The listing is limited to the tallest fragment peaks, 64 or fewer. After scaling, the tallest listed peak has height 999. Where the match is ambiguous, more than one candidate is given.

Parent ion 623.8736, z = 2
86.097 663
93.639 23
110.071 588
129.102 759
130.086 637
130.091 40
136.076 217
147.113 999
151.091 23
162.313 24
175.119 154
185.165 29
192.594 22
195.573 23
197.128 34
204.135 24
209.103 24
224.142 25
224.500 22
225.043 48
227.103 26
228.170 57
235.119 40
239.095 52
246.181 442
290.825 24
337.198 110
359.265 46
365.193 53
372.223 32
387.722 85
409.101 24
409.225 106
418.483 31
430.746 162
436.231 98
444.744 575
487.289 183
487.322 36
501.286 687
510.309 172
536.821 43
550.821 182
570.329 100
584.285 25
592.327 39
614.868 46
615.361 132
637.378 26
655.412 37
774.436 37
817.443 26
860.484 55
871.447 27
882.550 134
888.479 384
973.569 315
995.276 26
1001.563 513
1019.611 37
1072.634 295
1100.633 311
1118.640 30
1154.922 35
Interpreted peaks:
86.097: imm. L/I
110.071: imm. H
129.102: y1-H2O
130.086: y1-NH3
147.113: y1
209.103: internal HA
228.170: y2-H2O
246.181: y2
337.198: a4
359.265: y3
365.193: b4
409.225: b9 2+
436.231: b5
444.744: b10 2+
487.322: y5
501.286: b11 2+
510.309: y10 2+
550.821: b12 2+
592.327: b6
614.868: precursor-H2O 2+
615.361: precursor-NH3 2+
655.412: y7
817.443: b9
860.484: a10
871.447: b10-NH3
882.550: y9
888.479: b10
973.569: a11
1001.563: b11
1019.611: y10
1072.634: a12
1100.633: b12
Call: GGIHARPAGALVK - 99%
Monoisotopic mass: 1245.7306 Da
Bonds covered: 9 of 12
Precursor neutral mass: 1245.733 Da

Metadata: The sample was obtained from Roseburia intestinalis L1-82. The enzyme used for digestion was trypsin. The measurements used Q Exactive as the mass spectrometer and HCD for fragmentation.